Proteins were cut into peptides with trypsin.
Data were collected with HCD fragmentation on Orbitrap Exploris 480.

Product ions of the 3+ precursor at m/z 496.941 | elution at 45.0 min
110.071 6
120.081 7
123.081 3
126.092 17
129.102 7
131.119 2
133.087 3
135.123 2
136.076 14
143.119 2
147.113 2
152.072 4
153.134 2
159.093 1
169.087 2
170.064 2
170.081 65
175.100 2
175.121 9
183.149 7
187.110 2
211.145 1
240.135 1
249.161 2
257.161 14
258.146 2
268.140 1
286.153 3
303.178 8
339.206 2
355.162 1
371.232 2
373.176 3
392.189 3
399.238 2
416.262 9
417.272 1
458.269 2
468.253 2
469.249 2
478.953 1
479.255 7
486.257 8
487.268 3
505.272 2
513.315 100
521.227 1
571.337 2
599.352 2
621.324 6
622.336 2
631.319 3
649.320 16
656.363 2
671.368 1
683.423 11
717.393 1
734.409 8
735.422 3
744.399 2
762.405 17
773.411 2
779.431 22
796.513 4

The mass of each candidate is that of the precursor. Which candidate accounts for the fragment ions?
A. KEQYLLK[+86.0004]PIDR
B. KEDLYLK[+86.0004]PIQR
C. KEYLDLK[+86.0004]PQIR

(B)
Matched b and y ion counts: 2 for A, 10 for B and 7 for C.

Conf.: confident
Identified fragments:
136.076	immonium Y
175.121	y1+
183.149	int. PI-CO
211.145	int. PI
240.135	b2-H2O+
257.161	y4++
258.146	b2+
286.153	y2-NH3+
303.178	y2+
339.206	int. PIQ
355.162	b3-H2O+
373.176	b3+
399.238	y3-NH3+
416.262	y3+
486.257	b4+
513.315	y4+
521.227	int. EDLY
621.324	a5+
649.320	b5+
734.409	a6+
744.399	b6-H2O+
762.405	b6+